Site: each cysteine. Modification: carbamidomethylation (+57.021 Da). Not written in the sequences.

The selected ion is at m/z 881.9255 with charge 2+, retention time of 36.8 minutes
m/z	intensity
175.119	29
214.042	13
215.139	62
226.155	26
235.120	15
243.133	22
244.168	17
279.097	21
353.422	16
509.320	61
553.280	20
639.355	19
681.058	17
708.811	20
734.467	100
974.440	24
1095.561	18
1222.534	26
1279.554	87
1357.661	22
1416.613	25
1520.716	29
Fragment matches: 509.320 y4, 734.467 y6 +PK, 1095.561 y9 +MDD, 1357.661 y11 +DF, 1520.716 y12 +Y, 243.133 b2 +EI, 215.139 a2, 226.155 int(PK), 235.120 int(PH), 279.097 int(YD)
Sequences that fit:
#1 EIYDFMDDPKPHKK [fairly high]
Mods: none
Theoretical neutral mass: 1761.8396 Da
Share of listed intensity explained: 55%
Backbone bonds with an ion: 5 of 13
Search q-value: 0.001

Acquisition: The sample was taken from Homo sapiens. Recorded for this sample: material: retinal pigment epithelium, organelle-enriched fraction; clinical group: early AMD (Minnesota Grading System stage 2). Proteolysis was carried out with trypsin. Instrument used: Orbitrap Fusion Lumos.